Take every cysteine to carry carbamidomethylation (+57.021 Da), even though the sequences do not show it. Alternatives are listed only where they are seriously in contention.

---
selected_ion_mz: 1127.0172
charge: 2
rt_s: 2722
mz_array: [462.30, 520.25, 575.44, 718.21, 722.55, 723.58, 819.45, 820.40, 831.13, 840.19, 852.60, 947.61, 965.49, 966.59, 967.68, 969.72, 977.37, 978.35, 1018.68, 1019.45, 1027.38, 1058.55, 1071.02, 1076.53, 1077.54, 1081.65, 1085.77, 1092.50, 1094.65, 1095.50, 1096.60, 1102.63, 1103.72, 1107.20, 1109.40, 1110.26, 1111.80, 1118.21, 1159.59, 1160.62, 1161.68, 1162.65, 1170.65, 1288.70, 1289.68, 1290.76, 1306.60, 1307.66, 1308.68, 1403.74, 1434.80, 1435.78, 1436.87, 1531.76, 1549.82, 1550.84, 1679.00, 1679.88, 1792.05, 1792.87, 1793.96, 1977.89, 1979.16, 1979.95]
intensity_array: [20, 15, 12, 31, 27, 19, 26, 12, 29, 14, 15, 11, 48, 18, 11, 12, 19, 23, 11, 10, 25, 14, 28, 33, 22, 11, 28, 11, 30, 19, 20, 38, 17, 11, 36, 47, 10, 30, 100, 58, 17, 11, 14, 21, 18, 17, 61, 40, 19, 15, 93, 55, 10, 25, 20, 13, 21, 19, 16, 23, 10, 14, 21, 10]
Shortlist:
- ISVCDEDKFGHNEFIGETR - 99%
Modifications: only the fixed ones
Molecular formula: C96H145N27O34S
Precursor mass error: +1.4 ppm
Share of listed intensity explained: 60%
From protein: Rabphilin-3A (Rph3a, P47708)
Protein's organism: Mus musculus
Order not fixed by the main ion series: I1-E6, N12-E13, F14-I15, G16-E17, T18-R19
Marked peaks: y_10 = 1159.59, y_12 = 1434.80, y_11 = 1306.60, y_10 iso1 = 1160.62, y_12 iso1 = 1435.78, y_8 = 965.49, y_11 iso1 = 1307.66, y_9 = 1102.63, b_9-H2O = 1076.53, y_12++ = 718.21, prec-H2O++ = 1118.21, b_9 = 1094.65, y_14-H2O++ or b_14-H2O++ = 831.13, y_6 = 722.55, b_7 = 819.45, b_13 = 1531.76, b_11 = 1288.70, y_14 or b_14 = 1679.00, y_13 = 1549.82, y_4 = 462.30, b_9 iso1 = 1095.50, y_8 iso1 = 966.59, y_9 iso1 = 1103.72, b_17 = 1977.89, y_14++ or b_14++ = 840.19, y_13 iso1 = 1550.84, y_5 or b_5 = 575.44, b_7 iso1 = 820.40, b_8 = 947.61

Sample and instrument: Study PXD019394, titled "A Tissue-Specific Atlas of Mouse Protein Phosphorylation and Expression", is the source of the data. Organism of origin: Mus musculus. The sample was digested using trypsin. The mass spectrometer used was LTQ Orbitrap, with CID as the fragmentation method. Fragments were measured at unit resolution, so match them within 0.5 m/z.